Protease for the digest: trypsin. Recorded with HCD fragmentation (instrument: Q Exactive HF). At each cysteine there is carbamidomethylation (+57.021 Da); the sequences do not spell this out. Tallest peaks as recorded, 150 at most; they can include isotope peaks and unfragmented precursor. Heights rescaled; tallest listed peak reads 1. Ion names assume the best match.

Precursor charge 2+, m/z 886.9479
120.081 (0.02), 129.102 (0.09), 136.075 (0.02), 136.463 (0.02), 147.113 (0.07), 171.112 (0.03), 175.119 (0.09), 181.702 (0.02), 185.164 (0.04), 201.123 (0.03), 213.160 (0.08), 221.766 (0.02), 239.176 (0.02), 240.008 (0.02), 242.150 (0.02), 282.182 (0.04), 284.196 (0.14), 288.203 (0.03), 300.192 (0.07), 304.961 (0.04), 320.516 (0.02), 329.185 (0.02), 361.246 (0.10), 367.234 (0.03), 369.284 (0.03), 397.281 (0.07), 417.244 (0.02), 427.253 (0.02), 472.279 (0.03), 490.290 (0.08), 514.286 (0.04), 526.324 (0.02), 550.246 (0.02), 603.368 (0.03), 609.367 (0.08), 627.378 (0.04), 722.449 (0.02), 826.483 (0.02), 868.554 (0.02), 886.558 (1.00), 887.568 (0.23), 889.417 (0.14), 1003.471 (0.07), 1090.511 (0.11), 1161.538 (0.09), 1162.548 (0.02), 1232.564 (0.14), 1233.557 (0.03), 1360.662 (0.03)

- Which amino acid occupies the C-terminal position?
  Residue: arginine (R).

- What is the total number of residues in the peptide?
  Peptide length = 16 residues.

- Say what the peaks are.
  175.12 -> y1, 550.25 -> y4, 889.42 -> y7, 1003.47 -> y8, 1090.51 -> y9, 1161.54 -> y10, 1232.56 -> y11, 213.16 -> b2, 300.19 -> b3, 282.18 -> b3-H2O, 185.16 -> a2, 201.12 -> internal SL, 242.15 -> internal LQ, 329.19 -> internal SLQ, 1162.55 -> y10+i, 1233.56 -> y11+i

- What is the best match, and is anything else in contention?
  {"IVSLQAASNPIECSQR": "confident"}

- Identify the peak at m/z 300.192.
  For m/z 300.192, the assignment is b3: the first 3 residues (IVS), charge 1+.